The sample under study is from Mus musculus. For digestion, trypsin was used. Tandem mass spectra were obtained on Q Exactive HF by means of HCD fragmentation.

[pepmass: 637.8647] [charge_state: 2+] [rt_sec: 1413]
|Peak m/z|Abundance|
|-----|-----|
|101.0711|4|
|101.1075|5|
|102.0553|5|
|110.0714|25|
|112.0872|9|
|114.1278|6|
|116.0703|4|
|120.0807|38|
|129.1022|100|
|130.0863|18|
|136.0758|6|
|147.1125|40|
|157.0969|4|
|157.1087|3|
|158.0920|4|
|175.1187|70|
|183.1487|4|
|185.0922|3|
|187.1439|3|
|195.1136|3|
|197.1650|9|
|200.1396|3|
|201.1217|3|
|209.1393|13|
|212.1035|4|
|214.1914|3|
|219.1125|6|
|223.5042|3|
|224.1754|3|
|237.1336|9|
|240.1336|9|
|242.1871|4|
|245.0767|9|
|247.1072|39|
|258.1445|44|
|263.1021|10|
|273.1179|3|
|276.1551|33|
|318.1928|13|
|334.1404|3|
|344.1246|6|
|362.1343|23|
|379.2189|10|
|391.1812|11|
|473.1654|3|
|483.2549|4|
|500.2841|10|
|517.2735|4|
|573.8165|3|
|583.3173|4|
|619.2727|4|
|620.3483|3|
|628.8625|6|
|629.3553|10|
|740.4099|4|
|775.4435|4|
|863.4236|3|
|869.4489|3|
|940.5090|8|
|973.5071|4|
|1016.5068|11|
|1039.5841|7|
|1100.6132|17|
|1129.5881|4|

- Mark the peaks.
  y1 = 175.1187, y4 = 500.2841, y6++ = 379.2189, y8++ = 517.2735, y9++ = 573.8165, b2 = 242.1871, b6 = 775.4435, b9 = 1100.6132, y1-H2O = 157.1087, y1-NH3 = 158.0920, y2-NH3 = 273.1179, y4-NH3 = 483.2549, y6-NH3 = 740.4099, y7-NH3 = 869.4489, y8-NH3 = 1016.5068, y9-NH3 = 1129.5881, b2-H2O = 224.1754, a1 = 101.1075, a2 = 214.1914, precursor-H2O++ = 628.8625, precursor-NH3++ = 629.3553, imm. E = 102.0553, imm. R-NH3 = 112.0872, imm. F = 120.0807

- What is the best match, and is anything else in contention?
  KLFETRPLDR (confident, 99%)

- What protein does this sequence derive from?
  Xin actin-binding repeat-containing protein 1 (Xirp1, O70373), residues 193 to 202.

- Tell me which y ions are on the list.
  y1, y4, y6, y8 and y9.

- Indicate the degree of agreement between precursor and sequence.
  That is an error of +0.5 ppm, since the calculated m/z is 637.8644.

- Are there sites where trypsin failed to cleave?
  missed=1; after K1.